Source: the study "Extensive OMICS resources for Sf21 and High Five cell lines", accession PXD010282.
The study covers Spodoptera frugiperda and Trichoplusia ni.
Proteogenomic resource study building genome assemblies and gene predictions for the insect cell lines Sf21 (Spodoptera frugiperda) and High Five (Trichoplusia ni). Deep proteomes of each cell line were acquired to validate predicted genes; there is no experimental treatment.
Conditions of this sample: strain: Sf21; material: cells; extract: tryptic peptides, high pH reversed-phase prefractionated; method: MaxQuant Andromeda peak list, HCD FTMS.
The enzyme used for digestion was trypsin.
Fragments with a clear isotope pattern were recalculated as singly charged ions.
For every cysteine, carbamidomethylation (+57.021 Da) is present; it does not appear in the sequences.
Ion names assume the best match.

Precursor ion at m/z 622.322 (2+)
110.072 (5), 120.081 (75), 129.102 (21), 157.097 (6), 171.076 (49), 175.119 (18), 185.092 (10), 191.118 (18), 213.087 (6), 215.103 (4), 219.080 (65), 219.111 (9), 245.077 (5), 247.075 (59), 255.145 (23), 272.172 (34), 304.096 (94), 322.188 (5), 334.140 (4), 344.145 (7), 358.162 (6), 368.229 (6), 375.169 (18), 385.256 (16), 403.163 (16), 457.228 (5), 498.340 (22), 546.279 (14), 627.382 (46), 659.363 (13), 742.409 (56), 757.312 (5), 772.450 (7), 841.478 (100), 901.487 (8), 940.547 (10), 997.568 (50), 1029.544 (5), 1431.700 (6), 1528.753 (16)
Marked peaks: 175.119 [y1+]; 272.172 [y2+]; 385.256 [y3+]; 498.340 [y4+]; 627.382 [y5+]; 742.409 [y6+]; 841.478 [y7+]; 940.547 [y8+]; 997.568 [y9+]; 247.075 [b2+]; 304.096 [b3+]; 403.163 [b4+]; 255.145 [y2-NH3+]; 368.229 [y3-NH3+]; 219.080 [a2+]; 375.169 [a4+]; 129.102 [internal-GV-CO]; 157.097 [internal-GV]; 215.103 [internal-VD]; 245.077 [internal-DE]; 344.145 [internal-VDE]; 358.162 [internal-DEI]; 457.228 [internal-VDEI]
Peptide call: DMGVVDEILPR
Estimated probability: 0.99
Chemical formula: C53H90N14O18S
Calculated monoisotopic mass: 1242.6278 Da
Bonds covered: 9 of 10
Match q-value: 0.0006
Precursor neutral mass: 1242.629 Da
Residues whose order the peaks leave open: D1-M2